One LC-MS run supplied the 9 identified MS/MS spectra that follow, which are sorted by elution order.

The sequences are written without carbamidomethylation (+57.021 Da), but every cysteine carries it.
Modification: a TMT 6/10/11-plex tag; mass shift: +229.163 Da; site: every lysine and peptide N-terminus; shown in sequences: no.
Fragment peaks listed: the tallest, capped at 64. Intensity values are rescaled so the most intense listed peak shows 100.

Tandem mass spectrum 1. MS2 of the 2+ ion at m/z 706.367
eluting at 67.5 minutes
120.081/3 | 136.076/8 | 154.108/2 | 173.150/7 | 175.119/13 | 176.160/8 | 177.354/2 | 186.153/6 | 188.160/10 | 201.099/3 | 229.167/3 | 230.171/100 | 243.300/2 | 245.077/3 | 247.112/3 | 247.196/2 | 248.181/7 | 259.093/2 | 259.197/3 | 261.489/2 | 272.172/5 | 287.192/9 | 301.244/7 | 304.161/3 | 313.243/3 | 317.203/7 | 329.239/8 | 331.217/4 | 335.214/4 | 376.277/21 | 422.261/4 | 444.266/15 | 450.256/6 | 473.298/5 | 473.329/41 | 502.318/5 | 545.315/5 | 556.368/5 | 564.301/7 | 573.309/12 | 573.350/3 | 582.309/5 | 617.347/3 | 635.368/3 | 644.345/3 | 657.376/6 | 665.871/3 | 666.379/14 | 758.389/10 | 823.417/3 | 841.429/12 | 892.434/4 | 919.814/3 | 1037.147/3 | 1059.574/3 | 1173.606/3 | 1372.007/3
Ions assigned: intact tag at 230.171, a1 at 301.244, b1 at 329.239, y1 at 376.277, b2 at 444.266, y2 at 473.329, a3 at 545.315, y3-H3PO4 at 556.368, b3 at 573.309, b4 at 644.345, prec-H3PO4 2+ at 657.376, b5 at 758.389, b6-H3PO4 at 841.429
Proposed sequence: VDEANT(ph)PK, probability 0.99

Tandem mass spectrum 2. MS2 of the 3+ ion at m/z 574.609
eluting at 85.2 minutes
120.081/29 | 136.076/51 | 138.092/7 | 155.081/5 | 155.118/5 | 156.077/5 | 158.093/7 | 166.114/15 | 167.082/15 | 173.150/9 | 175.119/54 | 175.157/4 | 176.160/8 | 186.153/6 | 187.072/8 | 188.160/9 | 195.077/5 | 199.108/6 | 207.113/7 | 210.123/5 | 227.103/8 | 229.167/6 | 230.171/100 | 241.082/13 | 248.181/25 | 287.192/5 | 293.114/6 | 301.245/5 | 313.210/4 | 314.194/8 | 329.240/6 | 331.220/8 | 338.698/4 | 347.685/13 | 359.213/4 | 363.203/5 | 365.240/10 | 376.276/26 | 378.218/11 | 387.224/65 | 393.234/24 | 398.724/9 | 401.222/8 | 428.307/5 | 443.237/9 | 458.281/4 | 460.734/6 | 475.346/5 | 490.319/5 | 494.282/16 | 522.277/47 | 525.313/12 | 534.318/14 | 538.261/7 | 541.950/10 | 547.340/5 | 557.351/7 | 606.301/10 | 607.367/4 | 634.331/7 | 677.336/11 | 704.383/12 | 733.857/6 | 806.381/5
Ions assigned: Y immonium at 136.076, y1-NH3 at 158.093, y2 2+ at 166.114, y1 at 175.119, intact tag at 230.171, y2-H2O at 313.210, y2-NH3 at 314.194, y2 at 331.220, y5 2+ at 347.685, a1 at 365.240, b1 at 393.234, y3-NH3 at 443.237, y7 2+ at 460.734, a2 at 494.282, b2 at 522.277, prec-H3PO4 3+ at 541.950, y4-NH3 at 606.301, a3 at 607.367, y5-NH3 at 677.336, b4-H3PO4 at 704.383, y6-NH3 at 806.381
Proposed sequence: YEIS(ph)PEAYERR, probability 0.99

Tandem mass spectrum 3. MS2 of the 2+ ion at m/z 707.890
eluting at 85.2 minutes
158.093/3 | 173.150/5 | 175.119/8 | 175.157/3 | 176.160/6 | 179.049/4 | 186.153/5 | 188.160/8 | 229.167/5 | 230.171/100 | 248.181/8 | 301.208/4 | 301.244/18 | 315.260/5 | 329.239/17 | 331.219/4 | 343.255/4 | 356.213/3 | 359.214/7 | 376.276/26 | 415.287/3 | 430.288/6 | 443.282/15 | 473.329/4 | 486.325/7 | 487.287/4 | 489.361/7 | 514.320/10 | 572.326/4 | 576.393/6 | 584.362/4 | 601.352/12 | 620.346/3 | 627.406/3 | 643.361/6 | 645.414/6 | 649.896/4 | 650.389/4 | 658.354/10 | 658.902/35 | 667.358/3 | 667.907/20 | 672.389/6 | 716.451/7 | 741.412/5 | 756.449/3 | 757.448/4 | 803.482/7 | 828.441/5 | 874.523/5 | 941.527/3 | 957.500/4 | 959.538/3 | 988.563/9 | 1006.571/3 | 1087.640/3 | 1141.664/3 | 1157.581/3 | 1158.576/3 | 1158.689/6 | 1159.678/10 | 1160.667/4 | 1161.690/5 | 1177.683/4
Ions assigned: intact tag at 230.171, a1 at 301.244, b1 at 329.239, y1 at 376.276, a2 at 415.287, b2 at 443.282, a3 at 486.325, y2 at 489.361, b3 at 514.320, y3 at 576.393, b4 at 601.352, y4-H3PO4 at 645.414, prec-H3PO4 2+ at 658.902, b5 at 672.389, y5-H3PO4 at 716.451, b6-H3PO4 at 741.412, y6-H3PO4 at 803.482, b7-H3PO4 at 828.441, y7-H3PO4 at 874.523, b8-H3PO4 at 941.527, y8-H3PO4 at 988.563
Proposed sequence: VNASAS(ph)SLK, probability 0.98

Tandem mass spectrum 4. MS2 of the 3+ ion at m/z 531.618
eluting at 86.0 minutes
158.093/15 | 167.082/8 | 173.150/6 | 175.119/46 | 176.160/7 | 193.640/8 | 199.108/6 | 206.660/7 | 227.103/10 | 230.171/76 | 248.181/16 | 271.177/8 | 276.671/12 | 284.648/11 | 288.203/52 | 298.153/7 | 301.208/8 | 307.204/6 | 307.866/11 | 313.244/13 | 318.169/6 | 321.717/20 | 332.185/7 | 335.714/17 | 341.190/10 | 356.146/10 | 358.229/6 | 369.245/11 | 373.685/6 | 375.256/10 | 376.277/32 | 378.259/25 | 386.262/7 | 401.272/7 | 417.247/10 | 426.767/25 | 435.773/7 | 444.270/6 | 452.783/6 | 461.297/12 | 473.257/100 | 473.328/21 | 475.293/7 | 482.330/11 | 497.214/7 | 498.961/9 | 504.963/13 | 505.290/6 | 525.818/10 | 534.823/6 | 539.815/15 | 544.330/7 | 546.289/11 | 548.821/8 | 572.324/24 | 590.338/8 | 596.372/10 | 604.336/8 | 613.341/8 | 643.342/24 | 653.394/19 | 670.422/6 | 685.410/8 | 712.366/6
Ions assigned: y1-NH3 at 158.093, y1 at 175.119, b1 2+ at 193.640, intact tag at 230.171, y2-NH3 at 271.177, y2 at 288.203, b3 2+ at 307.204, b4 2+ at 335.714, int. PEE at 356.146, y3 at 417.247, b6-H3PO4 2+ at 426.767, b7-H3PO4 2+ at 475.293, b2-NH3 at 482.330, prec-H3PO4 3+ at 498.961, b8-H3PO4 2+ at 539.815, y4 at 546.289, b3-NH3 at 596.372, b9-H3PO4 2+ at 604.336, y5 at 643.342, b4-NH3 at 653.394, b4 at 670.422, y6-H3PO4 at 712.366
Proposed sequence: RINGLS(ph)PEEIR, probability 0.99

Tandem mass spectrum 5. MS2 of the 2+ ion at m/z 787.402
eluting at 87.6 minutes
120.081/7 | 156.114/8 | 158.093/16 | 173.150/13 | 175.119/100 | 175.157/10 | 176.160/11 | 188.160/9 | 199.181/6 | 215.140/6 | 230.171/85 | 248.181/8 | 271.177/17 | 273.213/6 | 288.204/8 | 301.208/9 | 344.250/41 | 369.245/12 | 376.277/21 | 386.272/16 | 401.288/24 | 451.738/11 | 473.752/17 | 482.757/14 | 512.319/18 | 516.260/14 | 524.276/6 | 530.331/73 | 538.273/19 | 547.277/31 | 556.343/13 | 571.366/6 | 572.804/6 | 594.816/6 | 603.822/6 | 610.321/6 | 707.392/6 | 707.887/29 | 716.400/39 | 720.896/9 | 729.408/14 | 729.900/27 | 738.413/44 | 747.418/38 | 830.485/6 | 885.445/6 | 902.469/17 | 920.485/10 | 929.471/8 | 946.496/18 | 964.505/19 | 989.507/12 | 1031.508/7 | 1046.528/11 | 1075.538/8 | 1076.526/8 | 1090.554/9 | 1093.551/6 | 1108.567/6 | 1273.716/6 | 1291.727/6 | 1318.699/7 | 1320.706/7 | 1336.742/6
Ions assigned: F immonium at 120.081, y1-NH3 at 158.093, y1 at 175.119, intact tag at 230.171, y2-NH3 at 271.177, y2 at 288.204, b1 at 386.272, y3 at 401.288, y7-H2O 2+ at 451.738, b6-H3PO4 2+ at 473.752, y4-H2O at 512.319, y4 at 530.331, b7-H3PO4 2+ at 538.273, b3-H3PO4 at 556.343, b8-H3PO4 2+ at 594.816, prec-H3PO4 2+ at 738.413, y7-H2O at 902.469, y7 at 920.485, b6-H3PO4 at 946.496, y8-H3PO4 at 989.507, b7-H3PO4 at 1075.538, y9-H3PO4 at 1090.554
Proposed sequence: RTS(ph)FQDELIR, probability 0.95

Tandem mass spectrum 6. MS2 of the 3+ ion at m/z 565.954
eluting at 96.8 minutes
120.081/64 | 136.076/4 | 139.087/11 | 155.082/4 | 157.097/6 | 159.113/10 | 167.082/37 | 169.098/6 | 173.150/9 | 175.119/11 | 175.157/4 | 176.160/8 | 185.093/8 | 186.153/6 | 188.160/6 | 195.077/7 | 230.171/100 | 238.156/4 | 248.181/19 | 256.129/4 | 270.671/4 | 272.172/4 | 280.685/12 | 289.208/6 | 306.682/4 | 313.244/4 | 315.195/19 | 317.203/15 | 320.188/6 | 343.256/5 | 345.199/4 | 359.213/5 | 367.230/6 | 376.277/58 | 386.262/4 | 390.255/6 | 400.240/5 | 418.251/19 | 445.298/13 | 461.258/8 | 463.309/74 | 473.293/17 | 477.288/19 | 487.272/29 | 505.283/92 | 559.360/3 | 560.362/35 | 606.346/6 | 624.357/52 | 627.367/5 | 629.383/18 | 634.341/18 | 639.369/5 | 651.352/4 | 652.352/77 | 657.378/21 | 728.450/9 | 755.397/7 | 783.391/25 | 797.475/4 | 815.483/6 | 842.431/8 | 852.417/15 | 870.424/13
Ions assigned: F immonium at 120.081, int. PS-CO at 157.097, int. PS-H2O at 167.082, int. PS at 185.093, intact tag at 230.171, y3-NH3 2+ at 272.172, y3 2+ at 280.685, a1 at 289.208, y4-H3PO4 2+ at 315.195, b1 at 317.203, y1 at 376.277, a2 at 390.255, b2-H2O at 400.240, b2 at 418.251, y2-H2O at 445.298, y2 at 463.309, a3 at 477.288, b3-H2O at 487.272, b3 at 505.283, y3 at 560.362, a4 at 624.357, y4-H3PO4 at 629.383, b4-H2O at 634.341, b4 at 652.352, y5-H3PO4 at 728.450, a5 at 755.397, b5 at 783.391, y6-H3PO4 at 815.483, a6 at 842.431, b6-H2O at 852.417, b6 at 870.424
Proposed sequence: STSFMSVS(ph)PSK, probability 0.99

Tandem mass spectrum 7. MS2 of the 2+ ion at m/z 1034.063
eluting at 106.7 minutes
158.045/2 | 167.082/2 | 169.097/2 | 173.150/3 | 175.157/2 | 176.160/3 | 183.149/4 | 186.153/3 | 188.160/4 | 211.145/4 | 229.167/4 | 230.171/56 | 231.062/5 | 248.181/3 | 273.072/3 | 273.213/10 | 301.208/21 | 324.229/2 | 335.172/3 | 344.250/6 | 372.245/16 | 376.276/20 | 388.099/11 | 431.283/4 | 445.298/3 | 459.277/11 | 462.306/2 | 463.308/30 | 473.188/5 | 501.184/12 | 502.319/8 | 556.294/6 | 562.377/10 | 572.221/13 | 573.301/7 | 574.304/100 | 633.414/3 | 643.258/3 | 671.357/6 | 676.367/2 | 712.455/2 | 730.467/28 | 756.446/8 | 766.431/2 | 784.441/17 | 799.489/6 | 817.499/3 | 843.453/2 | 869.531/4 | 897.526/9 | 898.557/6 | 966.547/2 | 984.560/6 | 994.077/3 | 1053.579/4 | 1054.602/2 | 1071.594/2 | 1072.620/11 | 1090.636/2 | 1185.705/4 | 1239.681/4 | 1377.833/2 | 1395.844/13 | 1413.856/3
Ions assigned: int. PA at 169.097, int. PL-CO at 183.149, int. PL at 211.145, intact tag at 230.171, a1 at 273.213, b1 at 301.208, int. PLL at 324.229, a2 at 344.250, b2 at 372.245, y1 at 376.276, a3 at 431.283, y2-H2O at 445.298, b3 at 459.277, y2 at 463.308, b4-H2O at 556.294, y3 at 562.377, b4 at 574.304, y4 at 633.414, b5 at 671.357, y5-H2O at 712.455, y5 at 730.467, a6 at 756.446, b6-H2O at 766.431, b6 at 784.441, y6-H3PO4 at 799.489, a7 at 869.531, b7 at 897.526, y7-H3PO4 at 898.557, b8-H2O at 966.547, b8 at 984.560, b9-H2O at 1053.579, b9 at 1071.594, y9-H3PO4 at 1072.620, y10-H3PO4 at 1185.705, b11-H3PO4 at 1239.681, y12-H3PO4 at 1395.844
Proposed sequence: AASDPLLSSVS(ph)PAVSK, probability 0.98

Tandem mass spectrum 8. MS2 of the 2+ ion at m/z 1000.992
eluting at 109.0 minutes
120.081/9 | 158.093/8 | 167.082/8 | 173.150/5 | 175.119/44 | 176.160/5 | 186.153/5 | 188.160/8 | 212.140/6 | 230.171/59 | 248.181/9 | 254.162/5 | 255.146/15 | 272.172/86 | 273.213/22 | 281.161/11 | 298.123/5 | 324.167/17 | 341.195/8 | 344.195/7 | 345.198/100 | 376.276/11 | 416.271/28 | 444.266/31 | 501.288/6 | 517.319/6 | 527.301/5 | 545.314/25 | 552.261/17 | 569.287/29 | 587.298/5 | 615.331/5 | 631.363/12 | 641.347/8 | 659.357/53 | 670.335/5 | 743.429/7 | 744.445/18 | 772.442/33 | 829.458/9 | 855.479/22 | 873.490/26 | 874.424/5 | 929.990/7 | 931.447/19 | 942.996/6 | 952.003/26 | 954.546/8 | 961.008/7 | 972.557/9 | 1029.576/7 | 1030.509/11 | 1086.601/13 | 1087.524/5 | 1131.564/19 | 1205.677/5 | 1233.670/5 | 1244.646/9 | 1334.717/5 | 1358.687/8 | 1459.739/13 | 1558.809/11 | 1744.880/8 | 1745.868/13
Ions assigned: F immonium at 120.081, y1-NH3 at 158.093, y1 at 175.119, intact tag at 230.171, y2-H2O at 254.162, y2-NH3 at 255.146, y2 at 272.172, y3-H3PO4 at 341.195, b1 at 345.198, a2 at 416.271, b2 at 444.266, a3 at 517.319, b3-H2O at 527.301, b3 at 545.314, y5-H3PO4 at 569.287, a4 at 631.363, b4-H2O at 641.347, b4 at 659.357, y6-H3PO4 at 670.335, a5 at 744.445, b5 at 772.442, b6-H2O at 855.479, b6 at 873.490, y8-H3PO4 at 874.424, y9-H3PO4 at 931.447, prec-H3PO4 2+ at 952.003, b7-H2O at 954.546, b7 at 972.557, b8 at 1029.576, y10-H3PO4 at 1030.509, b9 at 1086.601, y11-H3PO4 at 1131.564, a10 at 1205.677, b10 at 1233.670, y12-H3PO4 at 1244.646, b11 at 1334.717, y13-H3PO4 at 1358.687, y14-H3PO4 at 1459.739, y15-H3PO4 at 1558.809
Proposed sequence: DVTNLTVGGFTPMS(ph)PR, probability 0.99

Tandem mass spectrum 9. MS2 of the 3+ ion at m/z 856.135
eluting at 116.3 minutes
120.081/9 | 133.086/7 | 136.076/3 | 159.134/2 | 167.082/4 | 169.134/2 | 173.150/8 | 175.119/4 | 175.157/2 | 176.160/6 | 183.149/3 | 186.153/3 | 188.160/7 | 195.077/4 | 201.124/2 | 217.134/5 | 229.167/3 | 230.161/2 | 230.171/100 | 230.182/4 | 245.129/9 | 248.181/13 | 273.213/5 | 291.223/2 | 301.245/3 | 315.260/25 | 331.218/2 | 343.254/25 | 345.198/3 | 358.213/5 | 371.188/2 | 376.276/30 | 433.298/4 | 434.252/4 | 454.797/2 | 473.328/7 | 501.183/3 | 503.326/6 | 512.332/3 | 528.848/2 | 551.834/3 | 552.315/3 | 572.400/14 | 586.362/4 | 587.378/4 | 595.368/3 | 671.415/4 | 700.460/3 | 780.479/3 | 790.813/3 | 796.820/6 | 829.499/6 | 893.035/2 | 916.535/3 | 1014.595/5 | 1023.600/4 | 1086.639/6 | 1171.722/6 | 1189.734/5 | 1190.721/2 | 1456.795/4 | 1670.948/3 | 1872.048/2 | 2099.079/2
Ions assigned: F immonium at 120.081, intact tag at 230.171, a1 at 315.260, b1 at 343.254, int. PFL at 358.213, y1 at 376.276, y6-H3PO4 2+ at 454.797, y7-H3PO4 2+ at 503.326, y7 2+ at 552.315, y3 at 572.400, b3 at 587.378, b4 at 700.460, b5 at 829.499, b6 at 916.535, b8 at 1086.639
Proposed sequence: IPFLESLGLPS(ph)PPRT(ph)PVK, probability 0.90 / IPFLES(ph)LGLPSPPRT(ph)PVK, probability 0.05
Positional isomers that this scan does not fully resolve.

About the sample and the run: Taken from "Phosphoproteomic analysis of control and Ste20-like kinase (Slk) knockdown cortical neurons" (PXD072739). The biological material was derived from Mus musculus. The sample: material: cultured cortical neurons; time: 14-15 days in vitro; medium: Basal Medium Eagle with B-27, FBS, glucose, L-glutamine; extract: phosphopeptide enrichment; mixed conditions: control vector (channels 126-128C) and Slk knockdown shRNA (channels 129N-131). The protease here was trypsin. Data were collected with HCD fragmentation on Q Exactive.